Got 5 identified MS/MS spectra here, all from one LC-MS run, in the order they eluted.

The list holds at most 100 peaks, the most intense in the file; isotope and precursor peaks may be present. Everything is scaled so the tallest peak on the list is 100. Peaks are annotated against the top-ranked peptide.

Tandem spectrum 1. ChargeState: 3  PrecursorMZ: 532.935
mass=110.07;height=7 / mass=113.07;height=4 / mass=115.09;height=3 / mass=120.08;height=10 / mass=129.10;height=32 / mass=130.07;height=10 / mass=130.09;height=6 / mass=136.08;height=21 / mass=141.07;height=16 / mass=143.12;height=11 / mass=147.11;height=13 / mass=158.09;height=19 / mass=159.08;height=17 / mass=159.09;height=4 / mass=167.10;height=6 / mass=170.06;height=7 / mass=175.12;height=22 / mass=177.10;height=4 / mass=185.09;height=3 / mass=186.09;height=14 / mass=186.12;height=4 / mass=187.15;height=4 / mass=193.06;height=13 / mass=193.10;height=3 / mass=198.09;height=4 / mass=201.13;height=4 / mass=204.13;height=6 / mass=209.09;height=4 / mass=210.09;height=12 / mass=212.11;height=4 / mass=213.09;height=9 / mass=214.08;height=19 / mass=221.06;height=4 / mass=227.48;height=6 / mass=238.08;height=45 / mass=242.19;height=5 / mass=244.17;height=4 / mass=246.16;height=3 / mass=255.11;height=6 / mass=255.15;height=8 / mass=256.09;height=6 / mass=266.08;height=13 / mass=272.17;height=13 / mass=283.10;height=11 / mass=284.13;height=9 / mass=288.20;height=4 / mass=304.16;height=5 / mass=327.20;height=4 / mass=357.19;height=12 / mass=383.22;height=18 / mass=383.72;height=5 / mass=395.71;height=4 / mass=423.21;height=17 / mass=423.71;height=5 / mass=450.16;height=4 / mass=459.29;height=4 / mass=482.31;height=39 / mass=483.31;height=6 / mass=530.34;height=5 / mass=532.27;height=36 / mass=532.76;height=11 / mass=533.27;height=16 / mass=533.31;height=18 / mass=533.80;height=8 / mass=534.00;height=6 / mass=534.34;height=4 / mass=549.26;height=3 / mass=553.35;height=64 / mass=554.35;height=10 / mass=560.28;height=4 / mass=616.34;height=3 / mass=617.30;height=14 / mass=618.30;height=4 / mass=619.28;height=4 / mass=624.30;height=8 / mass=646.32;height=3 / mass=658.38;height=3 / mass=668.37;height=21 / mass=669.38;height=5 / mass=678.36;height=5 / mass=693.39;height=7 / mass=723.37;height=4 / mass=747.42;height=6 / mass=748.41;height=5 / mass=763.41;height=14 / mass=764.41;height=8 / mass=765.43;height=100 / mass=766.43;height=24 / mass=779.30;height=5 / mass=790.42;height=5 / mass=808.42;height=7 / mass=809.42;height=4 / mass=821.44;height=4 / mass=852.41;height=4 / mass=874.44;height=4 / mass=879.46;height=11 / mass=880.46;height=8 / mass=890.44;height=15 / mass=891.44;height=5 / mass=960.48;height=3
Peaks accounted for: 147.11: y1, 624.30: y5, 723.37: y6, 852.41: y7, 549.26: b5, 646.32: b6, 874.44: b8, 129.10: y1-H2O, 130.09: y1-NH3, 136.08: imm. Y
Interpretation: GAYKEPVEVAYQDK [90%]
Share of listed intensity explained: 9% | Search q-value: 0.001

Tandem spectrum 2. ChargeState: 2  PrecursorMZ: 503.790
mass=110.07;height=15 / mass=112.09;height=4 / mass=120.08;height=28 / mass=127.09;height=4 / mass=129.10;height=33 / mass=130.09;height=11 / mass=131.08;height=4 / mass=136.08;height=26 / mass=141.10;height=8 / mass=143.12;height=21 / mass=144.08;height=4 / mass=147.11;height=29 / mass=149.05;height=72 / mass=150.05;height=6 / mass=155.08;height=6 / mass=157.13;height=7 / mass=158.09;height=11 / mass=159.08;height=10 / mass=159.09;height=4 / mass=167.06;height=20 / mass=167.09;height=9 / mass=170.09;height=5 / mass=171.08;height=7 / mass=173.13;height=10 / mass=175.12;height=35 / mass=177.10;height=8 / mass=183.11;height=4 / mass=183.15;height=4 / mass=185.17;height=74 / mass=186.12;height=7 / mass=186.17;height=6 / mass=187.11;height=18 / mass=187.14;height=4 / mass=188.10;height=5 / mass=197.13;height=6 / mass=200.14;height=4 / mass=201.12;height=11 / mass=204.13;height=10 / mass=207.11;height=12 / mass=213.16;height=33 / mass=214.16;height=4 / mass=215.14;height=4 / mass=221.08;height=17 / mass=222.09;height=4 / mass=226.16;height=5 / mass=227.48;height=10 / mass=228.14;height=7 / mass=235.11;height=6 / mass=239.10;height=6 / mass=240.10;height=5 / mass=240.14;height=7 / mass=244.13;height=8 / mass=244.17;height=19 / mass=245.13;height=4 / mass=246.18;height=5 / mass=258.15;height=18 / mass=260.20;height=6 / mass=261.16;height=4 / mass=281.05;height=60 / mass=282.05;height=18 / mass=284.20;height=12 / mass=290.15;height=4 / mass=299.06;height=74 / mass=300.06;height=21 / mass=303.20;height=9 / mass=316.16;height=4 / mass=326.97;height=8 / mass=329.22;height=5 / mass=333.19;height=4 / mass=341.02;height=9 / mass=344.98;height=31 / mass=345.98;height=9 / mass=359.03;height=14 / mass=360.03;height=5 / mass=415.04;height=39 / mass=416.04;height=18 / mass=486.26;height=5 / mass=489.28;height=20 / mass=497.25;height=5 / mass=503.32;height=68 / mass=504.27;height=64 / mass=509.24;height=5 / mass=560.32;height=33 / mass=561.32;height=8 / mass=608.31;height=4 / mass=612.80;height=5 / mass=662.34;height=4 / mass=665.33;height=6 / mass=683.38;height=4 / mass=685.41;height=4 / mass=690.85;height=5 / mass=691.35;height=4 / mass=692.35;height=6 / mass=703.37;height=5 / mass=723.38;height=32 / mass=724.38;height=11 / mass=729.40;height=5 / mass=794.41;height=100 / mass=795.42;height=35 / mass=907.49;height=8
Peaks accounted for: 175.12: y1, 333.19: y3, 489.28: y5, 560.32: y6, 723.38: y7, 794.41: y8, 213.16: b2, 284.20: b3, 158.09: y1-NH3, 245.13: y2-NH3, 316.16: y3-NH3, 185.17: a2, 228.14: internal AGV, 240.14: internal VAS-H2O, 258.15: internal VAS, 112.09: imm. R-NH3, 136.08: imm. Y, 186.17: a2+i, 561.32: y6+i, 724.38: y7+i, 795.42: y8+i
Interpretation: VIAYAGVASR [99%]
Share of listed intensity explained: 32% | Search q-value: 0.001

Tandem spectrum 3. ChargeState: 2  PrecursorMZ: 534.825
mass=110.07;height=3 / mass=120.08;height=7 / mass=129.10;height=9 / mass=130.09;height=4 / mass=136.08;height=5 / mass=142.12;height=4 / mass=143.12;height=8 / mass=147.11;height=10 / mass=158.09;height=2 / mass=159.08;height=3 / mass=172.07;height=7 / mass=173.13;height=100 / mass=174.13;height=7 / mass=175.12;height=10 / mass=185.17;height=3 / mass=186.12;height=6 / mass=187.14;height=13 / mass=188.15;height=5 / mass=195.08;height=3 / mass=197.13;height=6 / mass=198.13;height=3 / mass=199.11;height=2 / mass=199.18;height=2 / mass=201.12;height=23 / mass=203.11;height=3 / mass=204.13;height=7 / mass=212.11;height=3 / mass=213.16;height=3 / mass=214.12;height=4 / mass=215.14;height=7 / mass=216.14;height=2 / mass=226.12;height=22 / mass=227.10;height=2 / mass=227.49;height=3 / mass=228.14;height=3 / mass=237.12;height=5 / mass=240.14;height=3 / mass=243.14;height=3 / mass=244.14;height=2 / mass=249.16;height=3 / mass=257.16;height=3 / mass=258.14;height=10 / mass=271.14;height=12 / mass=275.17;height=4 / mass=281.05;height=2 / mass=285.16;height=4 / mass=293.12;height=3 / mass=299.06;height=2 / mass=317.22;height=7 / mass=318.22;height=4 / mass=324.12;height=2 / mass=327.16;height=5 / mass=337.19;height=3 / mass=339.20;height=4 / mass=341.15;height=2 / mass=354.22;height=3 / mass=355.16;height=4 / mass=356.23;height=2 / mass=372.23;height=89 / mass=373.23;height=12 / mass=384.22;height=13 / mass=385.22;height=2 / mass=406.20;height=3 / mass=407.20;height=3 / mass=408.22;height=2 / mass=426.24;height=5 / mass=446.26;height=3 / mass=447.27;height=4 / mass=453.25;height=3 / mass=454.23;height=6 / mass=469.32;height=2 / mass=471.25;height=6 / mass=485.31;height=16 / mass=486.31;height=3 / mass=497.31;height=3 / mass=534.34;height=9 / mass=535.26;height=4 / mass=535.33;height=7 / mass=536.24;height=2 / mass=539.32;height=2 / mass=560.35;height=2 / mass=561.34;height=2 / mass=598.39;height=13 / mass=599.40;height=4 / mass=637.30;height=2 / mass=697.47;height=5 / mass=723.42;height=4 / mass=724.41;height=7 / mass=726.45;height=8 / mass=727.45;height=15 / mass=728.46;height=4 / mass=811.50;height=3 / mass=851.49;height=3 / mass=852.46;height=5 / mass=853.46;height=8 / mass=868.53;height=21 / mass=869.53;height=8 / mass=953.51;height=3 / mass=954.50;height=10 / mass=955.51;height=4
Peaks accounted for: 147.11: y1, 275.17: y2, 372.23: y3, 485.31: y4, 598.39: y5, 697.47: y6, 811.50: y7, 868.53: y8, 201.12: b2, 258.14: b3, 471.25: b5, 129.10: y1-H2O, 130.09: y1-NH3, 257.16: y2-H2O, 354.22: y3-H2O, 851.49: y8-NH3, 240.14: b3-H2O, 355.16: b4-NH3, 453.25: b5-H2O, 454.23: b5-NH3, 173.13: a2, 172.07: internal GN, 185.17: internal VI-CO, 186.12: internal NV-CO, 213.16: internal VI, 214.12: internal NV, 226.12: internal PQ, 271.14: internal GNV, 285.16: internal LGN, 339.20: internal IPQ, 384.22: internal LGNV, 174.13: a2+i, 373.23: y3+i, 385.22: internal LGNV+i, 486.31: y4+i, 599.40: y5+i, 869.53: y8+i
Interpretation: SLGNVIIPQK [99%]
Share of listed intensity explained: 62% | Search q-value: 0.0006

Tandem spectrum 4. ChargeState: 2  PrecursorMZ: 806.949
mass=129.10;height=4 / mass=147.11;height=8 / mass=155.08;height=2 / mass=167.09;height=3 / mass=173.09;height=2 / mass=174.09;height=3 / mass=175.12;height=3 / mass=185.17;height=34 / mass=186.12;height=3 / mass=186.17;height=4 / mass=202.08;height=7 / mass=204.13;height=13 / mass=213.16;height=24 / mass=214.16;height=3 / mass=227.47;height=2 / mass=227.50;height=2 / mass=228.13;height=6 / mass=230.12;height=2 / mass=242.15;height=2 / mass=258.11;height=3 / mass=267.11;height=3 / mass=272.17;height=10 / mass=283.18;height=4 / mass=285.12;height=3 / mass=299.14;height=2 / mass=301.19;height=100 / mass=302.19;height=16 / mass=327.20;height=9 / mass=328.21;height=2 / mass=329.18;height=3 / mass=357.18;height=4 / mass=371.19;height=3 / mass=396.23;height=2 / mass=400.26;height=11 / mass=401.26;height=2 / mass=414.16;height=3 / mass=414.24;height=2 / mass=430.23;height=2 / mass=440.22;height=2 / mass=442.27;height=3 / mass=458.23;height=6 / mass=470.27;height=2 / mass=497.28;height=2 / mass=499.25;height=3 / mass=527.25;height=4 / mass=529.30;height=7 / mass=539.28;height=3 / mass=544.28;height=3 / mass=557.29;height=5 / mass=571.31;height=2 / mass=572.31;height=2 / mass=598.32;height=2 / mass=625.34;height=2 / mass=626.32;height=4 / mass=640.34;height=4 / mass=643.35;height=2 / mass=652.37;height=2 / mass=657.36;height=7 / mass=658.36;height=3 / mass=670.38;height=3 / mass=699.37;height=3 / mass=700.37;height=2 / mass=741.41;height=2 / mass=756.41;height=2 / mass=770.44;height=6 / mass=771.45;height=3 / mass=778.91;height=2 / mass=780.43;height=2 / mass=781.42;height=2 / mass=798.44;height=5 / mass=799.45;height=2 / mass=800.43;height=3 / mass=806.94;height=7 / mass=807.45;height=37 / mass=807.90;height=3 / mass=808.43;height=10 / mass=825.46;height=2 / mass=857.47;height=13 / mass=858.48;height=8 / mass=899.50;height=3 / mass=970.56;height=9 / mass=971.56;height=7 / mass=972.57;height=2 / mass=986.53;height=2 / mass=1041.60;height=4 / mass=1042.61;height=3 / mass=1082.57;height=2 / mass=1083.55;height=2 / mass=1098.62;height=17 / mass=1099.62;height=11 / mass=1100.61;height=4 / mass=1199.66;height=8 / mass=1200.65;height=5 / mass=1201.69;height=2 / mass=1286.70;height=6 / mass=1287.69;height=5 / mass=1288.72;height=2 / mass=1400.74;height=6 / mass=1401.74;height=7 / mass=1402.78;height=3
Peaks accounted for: 147.11: y1, 204.13: y2, 301.19: y3, 400.26: y4, 529.30: y5, 657.36: y6, 770.44: y7, 857.47: y8, 970.56: y9, 1041.60: y10, 1098.62: y11, 1199.66: y12, 1286.70: y13, 1400.74: y14, 213.16: b2, 327.20: b3, 414.24: b4, 572.31: b6, 643.35: b7, 129.10: y1-H2O, 186.12: y2-H2O, 283.18: y3-H2O, 640.34: y6-NH3, 396.23: b4-H2O, 497.28: b5-H2O, 626.32: b7-NH3, 825.46: b9-H2O, 185.17: a2, 798.44: precursor-NH3^2, 155.08: internal PG, 174.09: internal NS-CO, 202.08: internal NS, 228.13: internal LN, 230.12: internal TGA, 242.15: internal LQ, 258.11: internal QE, 329.18: internal SLQ, 357.18: internal QEV, 371.19: internal LQE, 442.27: internal LSLQ, 458.23: internal SLQE, 470.27: internal LQEV, 186.17: a2+i, 214.16: b2+i, 302.19: y3+i, 328.21: b3+i, 401.26: y4+i, 658.36: y6+i, 858.48: y8+i, 971.56: y9+i, 972.57: y9+2i, 1042.61: y10+i, 1099.62: y11+i, 1100.61: y11+2i, 1287.69: y13+i, 1401.74: y14+i
Interpretation: VLNSTGALSLQEVPGK [99%]
Share of listed intensity explained: 72% | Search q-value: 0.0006

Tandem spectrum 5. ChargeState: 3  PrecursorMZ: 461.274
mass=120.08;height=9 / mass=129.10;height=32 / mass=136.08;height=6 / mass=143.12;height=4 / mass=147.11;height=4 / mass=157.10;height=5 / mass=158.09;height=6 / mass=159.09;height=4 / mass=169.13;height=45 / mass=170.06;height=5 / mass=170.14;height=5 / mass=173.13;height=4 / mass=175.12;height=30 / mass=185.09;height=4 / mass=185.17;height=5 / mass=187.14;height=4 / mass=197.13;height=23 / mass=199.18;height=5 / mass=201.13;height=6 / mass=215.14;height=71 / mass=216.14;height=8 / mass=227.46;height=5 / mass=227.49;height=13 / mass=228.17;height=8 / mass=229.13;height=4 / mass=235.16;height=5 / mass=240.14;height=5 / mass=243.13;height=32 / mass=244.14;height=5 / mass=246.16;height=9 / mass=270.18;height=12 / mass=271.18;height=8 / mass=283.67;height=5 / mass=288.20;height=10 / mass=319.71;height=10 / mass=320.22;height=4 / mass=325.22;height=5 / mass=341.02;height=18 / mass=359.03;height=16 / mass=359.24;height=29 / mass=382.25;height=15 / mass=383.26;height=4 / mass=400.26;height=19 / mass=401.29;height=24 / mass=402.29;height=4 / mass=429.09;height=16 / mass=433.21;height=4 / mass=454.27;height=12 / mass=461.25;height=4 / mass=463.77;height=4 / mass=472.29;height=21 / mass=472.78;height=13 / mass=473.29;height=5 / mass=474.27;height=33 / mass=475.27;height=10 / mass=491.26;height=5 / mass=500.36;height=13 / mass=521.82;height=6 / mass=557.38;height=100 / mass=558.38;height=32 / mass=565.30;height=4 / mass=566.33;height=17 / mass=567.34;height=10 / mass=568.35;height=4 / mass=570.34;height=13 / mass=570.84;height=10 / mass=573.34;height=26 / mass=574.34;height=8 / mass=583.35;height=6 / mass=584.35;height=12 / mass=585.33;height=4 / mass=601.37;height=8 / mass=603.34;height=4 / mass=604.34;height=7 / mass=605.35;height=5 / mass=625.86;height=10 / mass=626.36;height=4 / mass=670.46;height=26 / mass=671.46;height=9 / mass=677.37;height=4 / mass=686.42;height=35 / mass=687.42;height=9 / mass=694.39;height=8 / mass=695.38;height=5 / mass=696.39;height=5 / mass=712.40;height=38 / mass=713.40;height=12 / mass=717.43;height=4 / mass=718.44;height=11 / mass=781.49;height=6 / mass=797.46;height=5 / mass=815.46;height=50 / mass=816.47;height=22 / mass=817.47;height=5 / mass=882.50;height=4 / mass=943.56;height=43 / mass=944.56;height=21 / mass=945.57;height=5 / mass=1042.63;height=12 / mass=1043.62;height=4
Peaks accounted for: 175.12: y1, 246.16: y2, 359.24: y3, 474.27: y4, 573.34: y5, 686.42: y6, 815.46: y7, 943.56: y8, 472.29: y8^2, 1042.63: y9, 521.82: y9^2, 570.34: y10^2, 243.13: b2, 567.34: b5, 604.34: b11^2, 158.09: y1-NH3, 229.13: y2-NH3, 797.46: y7-H2O, 463.77: y8-NH3^2, 625.86: y11-H2O^2, 215.14: a2, 325.22: internal PVK, 454.27: internal EPVK, 216.14: a2+i, 244.14: b2+i, 472.78: y8^2+i, 473.29: y8^2+2i, 475.27: y4+i, 568.35: b5+i, 570.84: y10^2+i, 574.34: y5+i, 626.36: y11-H2O^2+i, 687.42: y6+i, 816.47: y7+i, 817.47: y7+2i, 944.56: y8+i, 945.57: y8+2i
Interpretation: IEPVKEIVDIAR [99%]
Share of listed intensity explained: 45% | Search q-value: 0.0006

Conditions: Digestion: trypsin. Instrument: Q Exactive HF; fragmentation: HCD.